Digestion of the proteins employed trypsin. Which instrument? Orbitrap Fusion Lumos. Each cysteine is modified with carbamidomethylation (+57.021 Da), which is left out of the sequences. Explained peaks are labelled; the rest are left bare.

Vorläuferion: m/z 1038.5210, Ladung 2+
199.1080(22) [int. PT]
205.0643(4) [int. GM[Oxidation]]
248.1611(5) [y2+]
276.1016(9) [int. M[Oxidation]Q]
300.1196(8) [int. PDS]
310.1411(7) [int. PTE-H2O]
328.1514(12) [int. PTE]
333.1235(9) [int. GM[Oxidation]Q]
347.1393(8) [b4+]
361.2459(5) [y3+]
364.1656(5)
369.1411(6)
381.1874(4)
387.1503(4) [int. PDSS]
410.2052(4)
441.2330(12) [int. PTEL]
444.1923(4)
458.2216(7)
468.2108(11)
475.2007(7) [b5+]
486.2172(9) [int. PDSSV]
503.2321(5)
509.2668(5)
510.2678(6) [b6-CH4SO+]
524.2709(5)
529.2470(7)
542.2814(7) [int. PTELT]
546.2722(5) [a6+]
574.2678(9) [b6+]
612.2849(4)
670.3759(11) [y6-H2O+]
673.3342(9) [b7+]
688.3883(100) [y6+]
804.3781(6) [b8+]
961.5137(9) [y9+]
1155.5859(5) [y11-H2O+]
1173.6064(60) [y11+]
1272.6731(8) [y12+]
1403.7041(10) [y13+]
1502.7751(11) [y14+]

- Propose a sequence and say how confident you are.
  1) AAGM[Oxidation]QVVMVPDSSVPTELTK [99%]

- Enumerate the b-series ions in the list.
  b4, b5, b6, b7 and b8.

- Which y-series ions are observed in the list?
  y2, y3, y6, y9, y11, y12, y13 and y14.

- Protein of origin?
  Pseudouridine-5'-phosphatase (g.14114, A0A1B6G3U6, Cuerna arida), residues 80 to 99.